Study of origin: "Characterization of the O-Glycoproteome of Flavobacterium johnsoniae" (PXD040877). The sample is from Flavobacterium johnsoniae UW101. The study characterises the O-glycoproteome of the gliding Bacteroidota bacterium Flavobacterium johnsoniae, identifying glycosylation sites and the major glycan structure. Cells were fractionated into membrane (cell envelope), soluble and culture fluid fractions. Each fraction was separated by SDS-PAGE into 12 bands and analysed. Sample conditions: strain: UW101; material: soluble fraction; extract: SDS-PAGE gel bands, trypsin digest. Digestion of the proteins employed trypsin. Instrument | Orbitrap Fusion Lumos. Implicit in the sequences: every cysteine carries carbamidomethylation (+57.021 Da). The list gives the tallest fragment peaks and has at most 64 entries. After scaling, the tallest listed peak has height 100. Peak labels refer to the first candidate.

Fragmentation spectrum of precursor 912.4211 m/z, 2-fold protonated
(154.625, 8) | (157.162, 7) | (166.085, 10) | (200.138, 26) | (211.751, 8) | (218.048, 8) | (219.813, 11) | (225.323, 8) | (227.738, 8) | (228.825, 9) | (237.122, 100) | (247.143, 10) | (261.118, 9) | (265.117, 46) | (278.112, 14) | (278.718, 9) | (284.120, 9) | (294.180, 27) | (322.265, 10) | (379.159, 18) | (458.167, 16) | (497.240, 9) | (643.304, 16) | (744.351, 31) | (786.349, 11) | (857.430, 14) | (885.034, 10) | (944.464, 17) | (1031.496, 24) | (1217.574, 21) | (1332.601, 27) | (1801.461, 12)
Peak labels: 294.180 -> y2, 643.304 -> y5, 744.351 -> y6, 857.430 -> y7, 944.464 -> y8, 1031.496 -> y9, 1217.574 -> y10, 1332.601 -> y11, 265.117 -> b2, 379.159 -> b3, 237.122 -> a2, 278.112 -> int(YN)
Best match: TYNIDWSSITFSDFK
Est. probability: 0.99
PTMs: none
Elemental formula: C85H118N18O27
Precursor error: -7.5 ppm
Explained intensity: 63%
Protein: Hypothetical lipoprotein (Fjoh_2300, A5FHJ6)
Location: 104-118